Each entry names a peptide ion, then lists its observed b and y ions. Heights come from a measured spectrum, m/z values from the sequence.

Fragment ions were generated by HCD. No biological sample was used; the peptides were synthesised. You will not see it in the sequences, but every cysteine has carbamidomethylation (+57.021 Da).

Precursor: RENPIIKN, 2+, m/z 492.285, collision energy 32
133.06  9 = y1 | 249.13  6 = b4²⁺ | 261.16  35 = y2 | 286.15  2 = b2 | 305.67  6 = b5²⁺
374.24  6 = y3 | 400.19  47 = b3 | 497.25  4 = b4 | 584.38  2 = y5 | 610.33  75 = b5
723.41  100 = b6 | 851.51  13 = b7

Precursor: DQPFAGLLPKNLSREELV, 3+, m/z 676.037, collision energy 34
118.09  6 = y1 | 231.17  3 = y2 | 244.09  72 = b2 | 341.15  2 = b3 | 488.21  2 = b4
534.30  5 = b10²⁺ | 544.31  2 = y9²⁺ | 559.25  1 = b5 | 592.84  29 = y10²⁺ | 645.36  2 = y5
649.38  8 = y11²⁺ | 705.92  2 = y12²⁺ | 732.39  8 = y6 | 734.43  17 = y13²⁺ | 769.95  36 = y14²⁺
843.48  28 = y15²⁺ | 845.47  5 = y7 | 892.01  100 = y16²⁺ | 959.52  10 = y8 | 1067.59  3 = b10
1087.61  2 = y9 | 1184.66  42 = y10 | 1297.75  6 = y11

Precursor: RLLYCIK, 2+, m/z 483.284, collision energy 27
147.11  67 = y1 | 260.20  25 = y2 | 270.19  3 = b2 | 273.67  4 = b4²⁺ | 353.69  19 = b5²⁺
383.28  16 = b3 | 420.23  13 = y3 | 546.34  60 = b4 | 583.29  8 = y4 | 696.37  6 = y5
706.37  100 = b5 | 809.46  8 = y6 | 819.45  67 = b6

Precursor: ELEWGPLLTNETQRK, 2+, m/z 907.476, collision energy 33
147.11  3 = y1 | 243.13  36 = b2 | 303.21  7 = y2 | 372.18  41 = b3 | 431.27  6 = y3
495.27  5 = y8²⁺ | 532.32  15 = y4 | 558.26  6 = b4 | 600.34  40 = y10²⁺ | 615.28  16 = b5
628.85  38 = y11²⁺ | 661.36  9 = y5 | 712.33  2 = b6 | 721.89  34 = y12²⁺ | 775.41  26 = y6
786.41  11 = y13²⁺ | 825.41  3 = b7 | 842.95  2 = y14²⁺ | 876.45  79 = y7 | 938.50  2 = b8
989.54  39 = y8 | 1102.62  9 = y9 | 1199.67  79 = y10 | 1256.70  100 = y11 | 1442.78  22 = y12
1571.82  5 = y13

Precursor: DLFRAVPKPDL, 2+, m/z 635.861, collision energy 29
247.13  4 = y2 | 344.18  100 = y3 | 472.28  4 = y4 | 512.80  15 = b9²⁺ | 521.81  2 = y9²⁺
532.29  2 = b4 | 569.33  20 = y5 | 570.31  28 = b10²⁺ | 578.35  13 = y10²⁺ | 603.32  4 = b5
702.39  48 = b6 | 927.54  87 = b8

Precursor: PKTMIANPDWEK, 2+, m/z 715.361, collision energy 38
147.11  39 = y1 | 226.15  78 = b2 | 276.16  11 = y2 | 327.20  28 = b3 | 458.24  10 = b4
462.23  40 = y3 | 577.26  14 = y4 | 642.36  5 = b6 | 674.31  100 = y5 | 756.41  7 = b7
788.36  22 = y6 | 859.39  32 = y7 | 972.48  14 = y8 | 1103.52  12 = y9 | 1204.57  25 = y10

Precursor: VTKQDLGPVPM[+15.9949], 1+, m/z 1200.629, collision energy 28
263.11  62 = y2 | 329.22  2 = b3 | 457.28  6 = b4 | 459.23  13 = y4 | 516.25  19 = y5
572.30  7 = b5 | 629.33  9 = y6 | 685.39  25 = b6 | 742.41  17 = b7 | 744.36  3 = y7
839.46  10 = b8 | 872.42  2 = y8 | 938.53  100 = b9 | 1000.51  5 = y9 | 1035.58  6 = b10

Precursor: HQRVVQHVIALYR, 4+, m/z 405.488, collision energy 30
175.12  13 = y1 | 211.62  1 = b3²⁺ | 266.12  2 = b2 | 295.83  12 = b7³⁺ | 310.68  3 = b5²⁺
318.20  1 = y5²⁺ | 328.85  3 = b8³⁺ | 338.18  12 = y2 | 374.71  42 = b6²⁺ | 422.23  1 = b3
443.24  100 = b7²⁺ | 451.27  20 = y3 | 492.78  16 = b8²⁺ | 494.63  1 = y12³⁺ | 522.30  74 = y4
549.32  1 = b9²⁺ | 584.84  1 = b10²⁺ | 620.36  4 = b5 | 635.39  38 = y5 | 734.46  3 = y6
748.42  28 = b6 | 885.48  2 = b7

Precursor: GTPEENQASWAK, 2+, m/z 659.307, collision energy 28
147.11  5 = y1 | 159.08  3 = b2 | 218.15  4 = y2 | 404.23  3 = y3 | 491.26  5 = y4
562.30  4 = y5 | 580.27  100 = y10²⁺ | 690.36  2 = y6 | 804.40  8 = y7 | 933.44  15 = y8
1062.49  11 = y9 | 1159.54  14 = y10